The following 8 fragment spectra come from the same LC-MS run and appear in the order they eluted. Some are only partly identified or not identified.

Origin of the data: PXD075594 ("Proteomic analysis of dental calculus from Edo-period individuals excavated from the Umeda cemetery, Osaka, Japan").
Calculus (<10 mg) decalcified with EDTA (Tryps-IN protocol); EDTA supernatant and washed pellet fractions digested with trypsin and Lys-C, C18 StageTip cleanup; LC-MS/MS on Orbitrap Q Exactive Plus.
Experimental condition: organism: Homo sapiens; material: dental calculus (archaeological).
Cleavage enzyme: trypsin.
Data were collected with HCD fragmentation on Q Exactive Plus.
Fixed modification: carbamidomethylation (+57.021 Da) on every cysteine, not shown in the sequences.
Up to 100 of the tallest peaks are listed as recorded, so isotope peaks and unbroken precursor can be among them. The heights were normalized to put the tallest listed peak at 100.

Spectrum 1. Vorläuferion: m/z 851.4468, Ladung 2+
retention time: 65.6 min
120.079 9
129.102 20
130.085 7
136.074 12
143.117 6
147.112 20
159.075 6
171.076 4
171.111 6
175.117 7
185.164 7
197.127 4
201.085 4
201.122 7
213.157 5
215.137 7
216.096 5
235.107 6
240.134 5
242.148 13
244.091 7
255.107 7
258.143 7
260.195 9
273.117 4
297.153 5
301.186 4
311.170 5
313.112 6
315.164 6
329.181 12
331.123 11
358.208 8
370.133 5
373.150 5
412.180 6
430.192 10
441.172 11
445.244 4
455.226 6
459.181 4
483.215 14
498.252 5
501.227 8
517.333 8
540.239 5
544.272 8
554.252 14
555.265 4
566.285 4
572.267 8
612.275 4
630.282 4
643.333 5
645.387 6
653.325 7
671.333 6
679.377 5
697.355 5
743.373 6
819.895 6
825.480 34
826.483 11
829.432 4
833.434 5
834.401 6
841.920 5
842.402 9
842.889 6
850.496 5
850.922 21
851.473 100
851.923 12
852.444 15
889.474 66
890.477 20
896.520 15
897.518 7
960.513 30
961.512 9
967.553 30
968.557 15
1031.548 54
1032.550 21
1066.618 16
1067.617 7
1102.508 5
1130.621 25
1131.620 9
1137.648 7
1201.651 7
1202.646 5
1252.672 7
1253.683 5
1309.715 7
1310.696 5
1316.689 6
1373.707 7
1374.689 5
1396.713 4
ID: unassigned

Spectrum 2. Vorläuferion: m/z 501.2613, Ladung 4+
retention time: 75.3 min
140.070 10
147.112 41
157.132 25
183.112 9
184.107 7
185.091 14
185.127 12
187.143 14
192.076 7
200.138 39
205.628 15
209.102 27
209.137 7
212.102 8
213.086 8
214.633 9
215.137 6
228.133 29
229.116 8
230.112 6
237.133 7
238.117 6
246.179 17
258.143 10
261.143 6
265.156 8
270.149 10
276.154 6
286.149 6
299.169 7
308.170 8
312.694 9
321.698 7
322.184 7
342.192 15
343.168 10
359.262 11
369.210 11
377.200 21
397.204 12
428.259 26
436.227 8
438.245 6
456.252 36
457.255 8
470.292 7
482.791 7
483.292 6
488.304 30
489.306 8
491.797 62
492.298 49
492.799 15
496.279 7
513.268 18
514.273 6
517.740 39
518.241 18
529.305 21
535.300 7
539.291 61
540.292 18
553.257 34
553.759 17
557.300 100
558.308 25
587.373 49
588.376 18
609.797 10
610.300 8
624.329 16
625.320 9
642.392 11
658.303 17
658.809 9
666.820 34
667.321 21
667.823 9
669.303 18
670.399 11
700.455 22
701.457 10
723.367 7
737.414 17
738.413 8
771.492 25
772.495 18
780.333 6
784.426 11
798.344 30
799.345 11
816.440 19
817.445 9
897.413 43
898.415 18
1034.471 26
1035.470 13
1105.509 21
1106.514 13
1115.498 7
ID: Q(deam)RGITINIAHVEYETEK, probability 90%
Modifications: deamidation on Q1
Elemental formula: C87H140N24O30
Calculated monoisotopic mass: 2001.0167 Da
Annotation: 147.112 [y1], 157.132 [internal-IA-CO], 185.127 [internal-IA], 187.143 [internal-IT-CO], 200.138 [internal-IN-CO], 209.102 [internal-AH], 209.137 [internal-HV-CO], 215.137 [internal-IT], 228.133 [internal-IN], 229.116 [internal-VE], 237.133 [internal-HV], 258.143 [y2-H2O], 270.149 [b5-H2O++], 276.154 [y2], 286.149 [b2], 299.169 [internal-NIA], 308.170 [internal-AHV], 322.184 [internal-IAH], 343.168 [b3], 369.210 [b10+++], 377.200 [y3], 428.259 [a4], 436.227 [internal-NIAH], 438.245 [b4-H2O], 456.252 [b4], 457.255 [b4 M+1], 517.740 [y8++], 518.241 [y8++ M+1], 529.305 [a5], 539.291 [b5-H2O], 540.292 [b5-H2O M+1], 553.257 [y9++], 553.759 [y9++ M+1], 557.300 [b5], 558.308 [b5 M+1], 609.797 [y10++], 610.300 [y10++ M+1], 658.303 [y11-NH3++], 658.809 [y11-NH3++ M+1], 666.820 [y11++], 667.321 [y11++ M+1], 667.823 [y11++ M+2], 669.303 [y5], 723.367 [y12++], 780.333 [y6-H2O], 784.426 [b7], 798.344 [y6], 799.345 [y6 M+1], 897.413 [y7], 898.415 [y7 M+1], 1034.471 [y8], 1035.470 [y8 M+1], 1105.509 [y9], 1106.514 [y9 M+1]

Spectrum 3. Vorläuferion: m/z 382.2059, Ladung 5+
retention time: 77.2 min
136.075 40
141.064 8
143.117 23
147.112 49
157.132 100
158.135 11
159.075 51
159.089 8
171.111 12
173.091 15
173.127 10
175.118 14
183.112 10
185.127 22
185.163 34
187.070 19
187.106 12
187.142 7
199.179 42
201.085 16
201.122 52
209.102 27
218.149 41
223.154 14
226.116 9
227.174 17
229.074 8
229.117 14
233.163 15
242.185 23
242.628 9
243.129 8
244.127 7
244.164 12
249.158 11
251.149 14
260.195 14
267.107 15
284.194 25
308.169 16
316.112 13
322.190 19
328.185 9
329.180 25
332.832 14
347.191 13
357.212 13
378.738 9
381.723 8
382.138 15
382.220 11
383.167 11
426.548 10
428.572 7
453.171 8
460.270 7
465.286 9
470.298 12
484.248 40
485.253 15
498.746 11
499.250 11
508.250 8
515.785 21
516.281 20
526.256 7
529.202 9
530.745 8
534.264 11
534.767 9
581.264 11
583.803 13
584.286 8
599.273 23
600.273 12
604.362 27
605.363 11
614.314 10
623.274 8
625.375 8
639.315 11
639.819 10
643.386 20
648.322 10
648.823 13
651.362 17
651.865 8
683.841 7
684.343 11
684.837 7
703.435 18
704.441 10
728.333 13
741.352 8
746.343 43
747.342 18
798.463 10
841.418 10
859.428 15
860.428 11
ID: ALLKN(deam)AEVAHIFN(deam)HEAK, probability 95%
Modifications: deamidation on N5 and deamidation on N13
Elemental formula: C86H135N23O26
Calculated monoisotopic mass: 1905.9949 Da
Annotation: 147.112 [y1], 157.132 [a2], 158.135 [a2 M+1], 185.127 [b2], 201.122 [y2-NH3], 218.149 [y2], 242.628 [y4++], 308.169 [internal-VAH], 316.112 [internal-N(deam)AE], 329.180 [y3-H2O], 332.832 [y8+++], 347.191 [y3], 357.212 [internal-LKN(deam)], 453.171 [internal-N(deam)HEA], 470.298 [internal-LLKN(deam)], 484.248 [y4], 485.253 [y4 M+1], 498.746 [y8++], 499.250 [y8++ M+1], 515.785 [b10-H2O++], 529.202 [internal-FN(deam)HE], 534.264 [y9++], 534.767 [y9++ M+1], 581.264 [y5-H2O], 583.803 [y10++], 599.273 [y5], 600.273 [y5 M+1], 639.315 [y11-H2O++], 639.819 [y11-H2O++ M+1], 648.322 [y11++], 648.823 [y11++ M+1], 683.841 [y12++], 684.343 [y12++ M+1], 728.333 [y6-H2O], 741.352 [y13++], 746.343 [y6], 747.342 [y6 M+1], 841.418 [y7-H2O], 859.428 [y7], 860.428 [y7 M+1]

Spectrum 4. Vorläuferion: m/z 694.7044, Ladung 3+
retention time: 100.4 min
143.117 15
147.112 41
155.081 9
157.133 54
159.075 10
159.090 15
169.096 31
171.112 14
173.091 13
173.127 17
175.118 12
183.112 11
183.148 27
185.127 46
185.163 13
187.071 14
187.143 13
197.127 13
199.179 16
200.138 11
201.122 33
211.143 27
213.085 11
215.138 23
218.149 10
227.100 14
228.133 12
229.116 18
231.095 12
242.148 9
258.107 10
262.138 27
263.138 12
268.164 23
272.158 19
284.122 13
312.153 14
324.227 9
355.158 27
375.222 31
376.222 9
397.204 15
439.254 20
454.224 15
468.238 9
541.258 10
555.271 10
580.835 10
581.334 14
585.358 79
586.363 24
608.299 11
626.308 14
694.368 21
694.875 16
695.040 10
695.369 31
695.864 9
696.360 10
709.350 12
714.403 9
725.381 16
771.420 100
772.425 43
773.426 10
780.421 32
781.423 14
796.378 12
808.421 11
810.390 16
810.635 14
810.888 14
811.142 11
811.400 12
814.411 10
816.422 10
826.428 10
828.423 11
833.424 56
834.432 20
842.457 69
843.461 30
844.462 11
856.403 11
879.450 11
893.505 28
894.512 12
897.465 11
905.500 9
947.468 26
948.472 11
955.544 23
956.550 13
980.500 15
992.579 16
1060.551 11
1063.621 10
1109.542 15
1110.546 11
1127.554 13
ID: unidentified

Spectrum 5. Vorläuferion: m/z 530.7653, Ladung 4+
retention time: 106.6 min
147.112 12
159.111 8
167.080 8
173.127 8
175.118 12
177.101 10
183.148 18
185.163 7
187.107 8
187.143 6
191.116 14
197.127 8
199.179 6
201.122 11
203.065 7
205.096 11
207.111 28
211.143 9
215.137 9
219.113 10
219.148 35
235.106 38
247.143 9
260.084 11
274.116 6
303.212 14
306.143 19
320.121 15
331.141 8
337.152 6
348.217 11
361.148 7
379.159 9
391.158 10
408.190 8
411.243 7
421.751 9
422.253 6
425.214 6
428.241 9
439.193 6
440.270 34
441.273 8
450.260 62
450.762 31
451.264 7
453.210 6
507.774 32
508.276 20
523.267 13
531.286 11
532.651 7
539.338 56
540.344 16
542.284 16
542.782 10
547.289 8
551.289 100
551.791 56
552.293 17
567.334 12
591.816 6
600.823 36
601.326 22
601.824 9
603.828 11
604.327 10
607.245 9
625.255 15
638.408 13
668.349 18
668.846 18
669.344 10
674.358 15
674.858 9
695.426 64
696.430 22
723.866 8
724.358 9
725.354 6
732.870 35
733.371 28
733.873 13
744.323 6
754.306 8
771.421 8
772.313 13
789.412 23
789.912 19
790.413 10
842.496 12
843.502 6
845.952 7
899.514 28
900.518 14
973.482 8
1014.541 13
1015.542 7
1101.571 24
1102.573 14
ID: YAAFGDFFVSN(deam)GFGVVHRK selected as M+1, probability 90%
Modifications: deamidation on N11
Elemental formula: C101H139N25O26
Calculated monoisotopic mass: 2118.0323 Da
Annotation: 147.112 [y1], 159.111 [internal-VS-CO], 177.101 [internal-FG-CO], 187.107 [internal-VS], 191.116 [internal-AF-CO], 203.065 [internal-SN(deam)], 205.096 [internal-FG], 207.111 [a2], 219.113 [internal-AF], 219.148 [internal-FV-CO], 235.106 [b2], 247.143 [internal-FV], 260.084 [internal-SN(deam)G], 303.212 [y2], 306.143 [b3], 320.121 [internal-FGD], 348.217 [y6++], 391.158 [internal-AFGD], 421.751 [y7++], 422.253 [y7++ M+1], 425.214 [a4], 440.270 [y3], 441.273 [y3 M+1], 450.260 [y8++], 450.762 [y8++ M+1], 451.264 [y8++ M+2], 453.210 [b4], 507.774 [y9++], 508.276 [y9++ M+1], 539.338 [y4], 540.344 [y4 M+1], 542.284 [y10-H2O++], 542.782 [y10-H2O++ M+1], 551.289 [y10++], 551.791 [y10++ M+1], 552.293 [y10++ M+2], 591.816 [y11-H2O++], 600.823 [y11++], 601.326 [y11++ M+1], 601.824 [y11++ M+2], 607.245 [b6-H2O], 625.255 [b6], 638.408 [y5], 674.358 [y12++], 674.858 [y12++ M+1], 695.426 [y6], 696.430 [y6 M+1], 842.496 [y7], 843.502 [y7 M+1], 899.514 [y8], 900.518 [y8 M+1], 1014.541 [y9], 1015.542 [y9 M+1], 1101.571 [y10], 1102.573 [y10 M+1]

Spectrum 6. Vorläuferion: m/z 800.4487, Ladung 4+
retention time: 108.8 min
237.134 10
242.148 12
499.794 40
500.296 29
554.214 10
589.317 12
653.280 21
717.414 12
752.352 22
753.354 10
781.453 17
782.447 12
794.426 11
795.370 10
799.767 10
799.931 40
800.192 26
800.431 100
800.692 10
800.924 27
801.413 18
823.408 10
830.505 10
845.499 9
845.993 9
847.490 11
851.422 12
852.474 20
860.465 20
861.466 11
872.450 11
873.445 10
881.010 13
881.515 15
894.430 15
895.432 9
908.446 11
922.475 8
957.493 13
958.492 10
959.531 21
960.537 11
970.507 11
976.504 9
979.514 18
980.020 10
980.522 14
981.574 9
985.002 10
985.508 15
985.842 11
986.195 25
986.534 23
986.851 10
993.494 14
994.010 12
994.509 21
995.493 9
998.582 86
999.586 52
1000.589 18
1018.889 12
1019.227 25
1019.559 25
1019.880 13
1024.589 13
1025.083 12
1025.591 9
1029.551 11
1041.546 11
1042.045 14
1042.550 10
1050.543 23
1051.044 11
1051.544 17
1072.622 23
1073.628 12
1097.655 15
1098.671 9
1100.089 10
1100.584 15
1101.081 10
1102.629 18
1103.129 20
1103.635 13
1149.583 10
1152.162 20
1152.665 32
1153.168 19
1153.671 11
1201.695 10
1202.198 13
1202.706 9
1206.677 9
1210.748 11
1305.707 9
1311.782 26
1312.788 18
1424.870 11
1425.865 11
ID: AAVDSDVHVVGVSSLAAGHLTLVPALKEELAK selected as M+2, probability 99%
Modifications: none
Elemental formula: C142H238N38O45
Calculated monoisotopic mass: 3195.7503 Da
Annotation: 237.134 [internal-VH], 242.148 [b3], 499.794 [y9++], 500.296 [y9++ M+1], 589.317 [y5], 717.414 [y6], 781.453 [y14++], 795.370 [b8], 830.505 [y7], 845.499 [y16++], 845.993 [y16++ M+1], 881.010 [y17++], 881.515 [y17++ M+1], 894.430 [b9], 895.432 [b9 M+1], 985.002 [b21-H2O++], 985.508 [b21-H2O++ M+1], 993.494 [b10], 994.010 [b21++], 994.509 [b21++ M+1], 998.582 [y9], 999.586 [y9 M+1], 1000.589 [y9 M+2], 1024.589 [y20++], 1025.083 [y20++ M+1], 1025.591 [y20++ M+2], 1041.546 [b22-H2O++], 1042.045 [b22-H2O++ M+1], 1042.550 [b22-H2O++ M+2], 1050.543 [b22++], 1051.044 [b22++ M+1], 1051.544 [b22++ M+2], 1097.655 [y10], 1100.089 [b23++], 1100.584 [b23++ M+1], 1101.081 [b23++ M+2], 1102.629 [y22++], 1103.129 [y22++ M+1], 1103.635 [y22++ M+2], 1149.583 [b12], 1152.162 [y23++], 1152.665 [y23++ M+1], 1153.168 [y23++ M+2], 1153.671 [y23++ M+3], 1201.695 [y24++], 1202.198 [y24++ M+1], 1202.706 [y24++ M+2], 1210.748 [y11], 1311.782 [y12], 1312.788 [y12 M+1], 1424.870 [y13], 1425.865 [y13 M+1]

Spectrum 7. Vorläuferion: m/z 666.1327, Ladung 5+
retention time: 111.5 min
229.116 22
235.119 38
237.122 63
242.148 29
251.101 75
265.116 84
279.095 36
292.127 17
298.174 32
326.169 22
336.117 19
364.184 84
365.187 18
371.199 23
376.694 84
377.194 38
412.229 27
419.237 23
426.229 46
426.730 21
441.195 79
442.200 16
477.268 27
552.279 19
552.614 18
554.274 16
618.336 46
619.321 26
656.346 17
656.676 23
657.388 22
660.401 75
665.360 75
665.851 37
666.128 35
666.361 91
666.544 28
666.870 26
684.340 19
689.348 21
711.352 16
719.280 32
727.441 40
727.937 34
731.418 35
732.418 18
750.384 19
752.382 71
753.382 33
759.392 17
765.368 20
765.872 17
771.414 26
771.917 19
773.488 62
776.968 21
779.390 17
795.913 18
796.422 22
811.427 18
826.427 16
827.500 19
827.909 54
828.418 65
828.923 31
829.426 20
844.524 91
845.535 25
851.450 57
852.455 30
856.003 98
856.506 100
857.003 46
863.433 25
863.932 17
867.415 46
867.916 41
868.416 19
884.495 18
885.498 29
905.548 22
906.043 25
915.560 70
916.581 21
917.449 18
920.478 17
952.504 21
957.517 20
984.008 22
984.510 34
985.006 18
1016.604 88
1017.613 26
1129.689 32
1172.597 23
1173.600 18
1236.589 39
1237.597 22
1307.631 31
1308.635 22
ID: TYVLPDLDYDYGALAPHIAPEIM(ox)ELHHSK selected as M+2, probability 95%
Modifications: oxidation on M23
Elemental formula: C152H226N36O46S
Calculated monoisotopic mass: 3323.6173 Da
Annotation: 237.122 [a2], 242.148 [internal-GAL], 265.116 [b2], 292.127 [internal-YGA], 326.169 [internal-LPD], 336.117 [internal-DYG], 364.184 [b3], 365.187 [b3 M+1], 371.199 [y3], 419.237 [internal-LAPH], 441.195 [internal-PDLD], 442.200 [internal-PDLD M+1], 477.268 [b4], 552.279 [y14+++], 552.614 [y14+++ M+1], 656.346 [y18+++], 656.676 [y18+++ M+1], 689.348 [b6], 719.280 [internal-PDLDYD], 750.384 [y6], 779.390 [y13++], 795.913 [y14-CH4SO++], 796.422 [y14-CH4SO++ M+1], 827.909 [y14++], 828.418 [y14++ M+1], 828.923 [y14++ M+2], 829.426 [y14++ M+3], 863.433 [y15++], 863.932 [y15++ M+1], 917.449 [b8], 984.008 [y18++], 984.510 [y18++ M+1], 985.006 [y18++ M+2], 1172.597 [y10-CH4SO], 1173.600 [y10-CH4SO M+1], 1236.589 [y10], 1237.597 [y10 M+1], 1307.631 [y11], 1308.635 [y11 M+1]

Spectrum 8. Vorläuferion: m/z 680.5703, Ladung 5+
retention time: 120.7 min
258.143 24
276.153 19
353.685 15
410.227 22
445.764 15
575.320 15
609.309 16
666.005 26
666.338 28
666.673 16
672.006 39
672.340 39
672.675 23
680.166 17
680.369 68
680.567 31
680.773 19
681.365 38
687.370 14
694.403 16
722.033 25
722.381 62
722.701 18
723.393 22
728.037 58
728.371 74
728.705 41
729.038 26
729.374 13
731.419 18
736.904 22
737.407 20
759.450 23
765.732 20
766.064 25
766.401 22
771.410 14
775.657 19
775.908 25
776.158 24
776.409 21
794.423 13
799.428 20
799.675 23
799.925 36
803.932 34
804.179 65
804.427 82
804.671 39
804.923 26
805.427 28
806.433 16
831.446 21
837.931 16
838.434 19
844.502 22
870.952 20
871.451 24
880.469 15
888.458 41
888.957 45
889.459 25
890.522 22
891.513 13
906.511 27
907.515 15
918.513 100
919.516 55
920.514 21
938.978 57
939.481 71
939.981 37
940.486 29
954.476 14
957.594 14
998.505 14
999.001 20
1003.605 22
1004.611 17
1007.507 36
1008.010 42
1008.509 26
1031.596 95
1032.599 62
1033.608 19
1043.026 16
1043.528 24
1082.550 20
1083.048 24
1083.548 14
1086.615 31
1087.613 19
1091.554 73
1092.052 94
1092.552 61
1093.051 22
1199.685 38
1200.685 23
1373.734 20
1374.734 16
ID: AIISARFFPVLPAHTTSDVGTEELLRWIEK selected as M+2, probability 99%
Modifications: none
Elemental formula: C157H246N40O44
Calculated monoisotopic mass: 3395.8242 Da
Annotation: 258.143 [y2-H2O], 276.153 [y2], 575.320 [y4], 672.006 [y17+++], 672.340 [y17+++ M+1], 672.675 [y17+++ M+2], 680.166 [precursor^5], 680.369 [precursor^5 M+1], 680.567 [precursor^5 M+2], 680.773 [precursor^5 M+3], 687.370 [y11++], 728.037 [y19+++], 728.371 [y19+++ M+1], 728.705 [y19+++ M+2], 729.038 [y19+++ M+3], 731.419 [y5], 736.904 [y12++], 737.407 [y12++ M+1], 759.450 [b7], 765.732 [y20+++], 766.064 [y20+++ M+1], 766.401 [y20+++ M+2], 794.423 [y13++], 837.931 [y14++], 838.434 [y14++ M+1], 844.502 [y6], 888.458 [y15++], 888.957 [y15++ M+1], 889.459 [y15++ M+2], 906.511 [b8], 907.515 [b8 M+1], 938.978 [y16++], 939.481 [y16++ M+1], 939.981 [y16++ M+2], 940.486 [y16++ M+3], 998.505 [y17-H2O++], 999.001 [y17-NH3++], 1007.507 [y17++], 1008.010 [y17++ M+1], 1008.509 [y17++ M+2], 1043.026 [y18++], 1043.528 [y18++ M+1], 1082.550 [y19-H2O++], 1083.048 [y19-H2O++ M+1], 1083.548 [y19-H2O++ M+2], 1086.615 [y8], 1087.613 [y8 M+1], 1091.554 [y19++], 1092.052 [y19++ M+1], 1092.552 [y19++ M+2], 1093.051 [y19++ M+3], 1373.734 [y11], 1374.734 [y11 M+1]